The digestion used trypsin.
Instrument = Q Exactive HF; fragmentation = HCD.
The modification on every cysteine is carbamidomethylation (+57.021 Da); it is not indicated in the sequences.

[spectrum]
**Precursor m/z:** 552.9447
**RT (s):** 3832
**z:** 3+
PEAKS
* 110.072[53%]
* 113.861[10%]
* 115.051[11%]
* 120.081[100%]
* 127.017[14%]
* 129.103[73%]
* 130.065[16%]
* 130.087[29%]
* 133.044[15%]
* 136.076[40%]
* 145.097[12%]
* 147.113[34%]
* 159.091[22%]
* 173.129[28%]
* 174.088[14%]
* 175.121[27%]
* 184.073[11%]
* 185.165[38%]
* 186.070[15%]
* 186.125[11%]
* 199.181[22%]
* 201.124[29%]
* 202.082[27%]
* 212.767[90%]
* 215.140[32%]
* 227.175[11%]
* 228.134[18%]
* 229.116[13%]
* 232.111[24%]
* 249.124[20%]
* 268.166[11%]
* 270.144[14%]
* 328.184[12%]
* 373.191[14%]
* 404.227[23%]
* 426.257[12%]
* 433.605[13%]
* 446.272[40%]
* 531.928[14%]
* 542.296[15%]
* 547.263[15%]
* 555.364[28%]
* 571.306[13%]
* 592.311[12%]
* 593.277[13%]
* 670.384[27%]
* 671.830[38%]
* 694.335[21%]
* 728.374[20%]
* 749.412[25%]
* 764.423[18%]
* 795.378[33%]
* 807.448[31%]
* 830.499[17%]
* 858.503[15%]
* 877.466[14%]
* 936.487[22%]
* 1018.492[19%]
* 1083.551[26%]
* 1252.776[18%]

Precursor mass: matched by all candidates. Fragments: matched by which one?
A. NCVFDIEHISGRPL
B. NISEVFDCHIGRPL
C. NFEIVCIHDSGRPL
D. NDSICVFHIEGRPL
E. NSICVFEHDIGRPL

E - NSICVFEHDIGRPL.

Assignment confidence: high, 99%
Assigned peaks: 110.072 [imm H], 120.081 [imm F], 133.044 [imm C(cam)], 174.088 [a2], 184.073 [b2-H2O], 202.082 [b2], 373.191 [int. ICV], 404.227 [y7++], 547.263 [parent-NH3+++], 555.364 [y5], 670.384 [y6], 671.830 [y11++], 728.374 [y12++], 807.448 [y7], 936.487 [y8], 1083.551 [y9]